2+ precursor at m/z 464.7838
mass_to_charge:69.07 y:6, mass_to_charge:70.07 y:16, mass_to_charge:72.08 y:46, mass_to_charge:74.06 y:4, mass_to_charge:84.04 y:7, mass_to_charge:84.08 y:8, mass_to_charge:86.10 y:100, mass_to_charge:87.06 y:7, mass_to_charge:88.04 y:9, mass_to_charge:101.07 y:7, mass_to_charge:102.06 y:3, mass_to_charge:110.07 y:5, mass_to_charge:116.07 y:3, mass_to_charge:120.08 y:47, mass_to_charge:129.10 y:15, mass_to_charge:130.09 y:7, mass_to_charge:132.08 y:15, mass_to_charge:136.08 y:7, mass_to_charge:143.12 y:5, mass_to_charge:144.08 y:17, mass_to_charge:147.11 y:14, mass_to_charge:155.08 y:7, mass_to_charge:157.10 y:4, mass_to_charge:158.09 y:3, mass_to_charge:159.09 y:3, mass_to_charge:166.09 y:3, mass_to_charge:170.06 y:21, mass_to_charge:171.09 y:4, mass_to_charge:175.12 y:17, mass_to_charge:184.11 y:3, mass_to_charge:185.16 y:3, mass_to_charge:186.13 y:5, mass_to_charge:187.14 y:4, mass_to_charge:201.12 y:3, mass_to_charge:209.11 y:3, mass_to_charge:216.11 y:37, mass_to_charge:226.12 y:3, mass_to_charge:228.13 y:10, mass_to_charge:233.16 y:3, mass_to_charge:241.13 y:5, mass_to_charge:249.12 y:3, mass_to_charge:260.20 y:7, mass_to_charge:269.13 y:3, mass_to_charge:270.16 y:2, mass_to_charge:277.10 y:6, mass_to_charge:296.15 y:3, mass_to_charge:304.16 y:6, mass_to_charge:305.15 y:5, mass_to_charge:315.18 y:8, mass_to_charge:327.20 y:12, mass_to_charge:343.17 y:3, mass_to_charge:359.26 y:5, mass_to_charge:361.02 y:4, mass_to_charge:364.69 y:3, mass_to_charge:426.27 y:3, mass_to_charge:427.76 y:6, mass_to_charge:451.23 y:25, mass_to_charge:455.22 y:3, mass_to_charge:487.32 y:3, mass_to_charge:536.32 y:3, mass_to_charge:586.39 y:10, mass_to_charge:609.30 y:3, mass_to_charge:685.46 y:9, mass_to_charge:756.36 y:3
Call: (+57.02)-WVVQVLK
ID confidence: 0.75
Neutral mass: 927.553 Da
Interpreted peaks:
86.10 imm L/I
72.08 imm V
216.11 a1
129.10 y1-H2O
147.11 y1
327.20 int(VVQ)
586.39 y5
228.13 int(VQ)
685.46 y6
315.18 a2
84.08 imm K-NH3
130.09 y1-NH3
260.20 y2
101.07 imm Q
84.04 imm Q-NH3
359.26 y3
159.09 imm W
487.32 y4
343.17 b2
426.27 int(VVQV)

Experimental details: Recorded for this sample: material: lung. Proteolysis was carried out with trypsin. Fragmentation type: HCD.